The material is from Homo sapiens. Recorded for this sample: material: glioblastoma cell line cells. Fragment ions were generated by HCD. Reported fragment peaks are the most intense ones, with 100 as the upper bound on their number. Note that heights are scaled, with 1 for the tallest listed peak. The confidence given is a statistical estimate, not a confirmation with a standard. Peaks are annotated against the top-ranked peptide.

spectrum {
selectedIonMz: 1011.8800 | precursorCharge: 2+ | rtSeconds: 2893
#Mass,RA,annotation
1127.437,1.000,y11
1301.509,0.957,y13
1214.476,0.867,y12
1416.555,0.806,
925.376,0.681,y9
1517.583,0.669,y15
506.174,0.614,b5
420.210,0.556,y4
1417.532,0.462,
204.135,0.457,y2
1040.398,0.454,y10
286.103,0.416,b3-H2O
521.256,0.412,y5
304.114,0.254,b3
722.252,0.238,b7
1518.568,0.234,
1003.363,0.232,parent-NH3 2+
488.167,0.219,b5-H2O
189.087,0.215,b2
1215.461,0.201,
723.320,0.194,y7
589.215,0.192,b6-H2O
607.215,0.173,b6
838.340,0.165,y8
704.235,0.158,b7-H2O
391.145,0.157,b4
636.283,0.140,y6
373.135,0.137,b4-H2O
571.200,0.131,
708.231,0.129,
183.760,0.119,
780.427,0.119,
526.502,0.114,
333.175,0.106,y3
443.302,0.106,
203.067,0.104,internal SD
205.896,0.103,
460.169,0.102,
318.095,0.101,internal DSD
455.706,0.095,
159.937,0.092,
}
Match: TSDSDTDSSSDSDSDTSEGK
How sure: firm, 99%
Mods: none | Intensity explained: 78% | Bonds covered: 17 of 19 | Protein: Small ribosomal subunit protein mS39 (PTCD3, Q96EY7) | Protein's organism: Homo sapiens